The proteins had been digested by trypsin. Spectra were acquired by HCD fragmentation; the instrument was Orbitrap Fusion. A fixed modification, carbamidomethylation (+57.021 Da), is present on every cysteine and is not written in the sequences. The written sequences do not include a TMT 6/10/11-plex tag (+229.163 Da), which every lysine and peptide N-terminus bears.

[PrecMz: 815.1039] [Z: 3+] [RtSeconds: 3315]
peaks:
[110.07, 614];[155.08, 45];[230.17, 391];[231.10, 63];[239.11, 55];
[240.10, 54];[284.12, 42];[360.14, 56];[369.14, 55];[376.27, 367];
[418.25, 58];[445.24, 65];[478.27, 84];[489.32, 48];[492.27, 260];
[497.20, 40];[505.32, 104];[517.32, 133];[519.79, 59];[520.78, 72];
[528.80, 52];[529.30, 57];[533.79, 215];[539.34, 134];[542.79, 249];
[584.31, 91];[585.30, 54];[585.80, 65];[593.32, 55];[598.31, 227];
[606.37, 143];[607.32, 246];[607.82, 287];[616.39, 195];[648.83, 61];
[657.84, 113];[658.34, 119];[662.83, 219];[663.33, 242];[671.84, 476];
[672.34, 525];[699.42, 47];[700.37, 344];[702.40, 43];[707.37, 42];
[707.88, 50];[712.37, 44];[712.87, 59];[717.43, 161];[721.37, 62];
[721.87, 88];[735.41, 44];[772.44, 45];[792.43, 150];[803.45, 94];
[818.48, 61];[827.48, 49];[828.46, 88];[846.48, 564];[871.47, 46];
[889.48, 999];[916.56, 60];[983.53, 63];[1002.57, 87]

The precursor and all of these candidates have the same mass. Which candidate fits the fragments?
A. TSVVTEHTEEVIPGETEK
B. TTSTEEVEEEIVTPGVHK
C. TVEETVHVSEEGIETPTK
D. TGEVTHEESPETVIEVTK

Which one? A, TSVVTEHTEEVIPGETEK. Matched fragment ions of the b and y series: 19 for A, 1 for B, 1 for C and 1 for D.

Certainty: confident
Fragment assignments: H immonium 110.07, int PG 155.08, cleaved tag 230.17, int TE 231.10, int HT 239.11, int PGE 284.12, int TEE 360.14, y1 376.27, b2 418.25, y6²⁺ 445.24, a3 489.32, b7²⁺ 492.27, int EHTE 497.20, y2 505.32, b3 517.32, b8-H2O²⁺ 533.79, b8²⁺ 542.79, b9-H2O²⁺ 598.31, y3 606.37, b9²⁺ 607.32, b9²⁺+i 607.82, b4 616.39, b10-H2O²⁺ 662.83, b10-H2O²⁺+i 663.33, b10²⁺ 671.84, b10²⁺+i 672.34, b5-H2O 699.42, b11-H2O²⁺ 712.37, b11-H2O²⁺+i 712.87, b5 717.43, b11²⁺ 721.37, b11²⁺+i 721.87, y4 735.41, y5 792.43, a6 818.48, b6-H2O 828.46, b6 846.48, y6-H2O 871.47, y6 889.48, b7 983.53, y7 1002.57